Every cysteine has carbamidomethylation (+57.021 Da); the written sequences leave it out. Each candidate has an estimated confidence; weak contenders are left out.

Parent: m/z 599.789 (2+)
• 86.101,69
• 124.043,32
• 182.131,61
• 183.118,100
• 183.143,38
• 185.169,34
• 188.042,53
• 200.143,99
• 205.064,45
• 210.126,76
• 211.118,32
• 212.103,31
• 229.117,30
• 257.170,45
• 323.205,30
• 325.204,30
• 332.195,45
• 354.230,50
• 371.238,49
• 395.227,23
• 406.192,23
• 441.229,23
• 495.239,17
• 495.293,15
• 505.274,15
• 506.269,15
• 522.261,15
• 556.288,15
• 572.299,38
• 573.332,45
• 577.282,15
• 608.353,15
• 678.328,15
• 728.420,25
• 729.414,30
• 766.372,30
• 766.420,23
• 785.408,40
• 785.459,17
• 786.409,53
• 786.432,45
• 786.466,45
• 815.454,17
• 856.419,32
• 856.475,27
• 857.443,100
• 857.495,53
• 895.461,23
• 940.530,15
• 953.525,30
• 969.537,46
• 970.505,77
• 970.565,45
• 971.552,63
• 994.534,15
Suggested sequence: GM[+15.9949]VESALYNAK
Estimated probability: 90%
Modifications: oxidation on M2; Chemical formula: C51H83N13O18S; Bonds covered: 5 of 10; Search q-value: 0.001; Protein match: 4-hydroxy-3-methylbut-2-en-1-yl diphosphate synthase (flavodoxin) (ispG, O25342); Position in protein: 150-160
Ion assignments:
- y2-H2O, 200.143
- b2, 205.064
- y3, 332.195
- y8, 895.461
- y7, 766.420
- y5, 608.353
- y9, 994.534

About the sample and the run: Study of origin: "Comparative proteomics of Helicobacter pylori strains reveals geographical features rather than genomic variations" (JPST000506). Recorded for this sample: organism: Helicobacter pylori. Digest: trypsin.